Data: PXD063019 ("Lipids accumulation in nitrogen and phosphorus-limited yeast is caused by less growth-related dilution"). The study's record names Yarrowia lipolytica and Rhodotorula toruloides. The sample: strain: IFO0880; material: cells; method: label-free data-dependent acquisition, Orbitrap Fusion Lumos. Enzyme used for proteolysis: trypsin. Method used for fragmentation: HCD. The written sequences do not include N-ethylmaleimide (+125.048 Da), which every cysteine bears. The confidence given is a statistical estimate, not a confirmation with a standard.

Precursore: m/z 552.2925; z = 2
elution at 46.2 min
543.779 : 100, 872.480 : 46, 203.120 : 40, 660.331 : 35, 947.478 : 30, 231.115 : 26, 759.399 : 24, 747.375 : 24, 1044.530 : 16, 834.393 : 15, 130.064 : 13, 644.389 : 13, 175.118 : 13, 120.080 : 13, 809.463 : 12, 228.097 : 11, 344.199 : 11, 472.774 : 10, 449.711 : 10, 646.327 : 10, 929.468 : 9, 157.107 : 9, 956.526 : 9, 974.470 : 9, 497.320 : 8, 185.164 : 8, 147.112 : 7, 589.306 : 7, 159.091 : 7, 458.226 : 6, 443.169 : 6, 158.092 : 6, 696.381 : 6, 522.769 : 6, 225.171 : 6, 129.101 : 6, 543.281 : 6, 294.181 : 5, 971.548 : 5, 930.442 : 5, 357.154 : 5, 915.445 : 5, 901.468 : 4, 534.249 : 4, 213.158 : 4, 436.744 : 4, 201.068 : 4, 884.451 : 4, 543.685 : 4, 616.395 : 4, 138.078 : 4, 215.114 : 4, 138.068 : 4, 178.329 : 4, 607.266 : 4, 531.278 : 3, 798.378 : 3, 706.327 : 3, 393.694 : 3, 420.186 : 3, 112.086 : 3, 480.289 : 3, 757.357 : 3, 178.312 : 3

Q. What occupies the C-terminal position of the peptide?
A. The residue is arginine (R).

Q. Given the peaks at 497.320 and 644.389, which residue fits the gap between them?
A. With a residue mass of 147.068, phenylalanine (F) matches the gap of 147.069.

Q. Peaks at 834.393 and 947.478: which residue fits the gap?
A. The gap amounts to 113.085; the matching residue is leucine or isoleucine (L/I) at residue mass 113.084.

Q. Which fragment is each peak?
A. 112.086 imm(R-17), 120.080 imm(F), 157.107 y1-18, 158.092 y1-17, 175.118 y1, 215.114 y2-17, 443.169 y3-17, 480.289 b5-17, 497.320 b5, 543.779 precursor-17^2, 607.266 y4, 616.395 a6, 644.389 b6, 834.393 y7, 901.468 a8, 929.468 b8, 930.442 y8-17, 947.478 y8

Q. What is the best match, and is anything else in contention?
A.
* RLGAVFCGR	high

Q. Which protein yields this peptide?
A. phenylalanine--tRNA ligase (FGENESH: predicted gene_3.437, A0A0K3CC46, Rhodotorula toruloides), residues 955 to 963; it is shared, with other genes numbering 3.

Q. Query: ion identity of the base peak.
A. The peak at m/z 543.779 is assigned to precursor-17^2, which represents the whole peptide after loss of ammonia.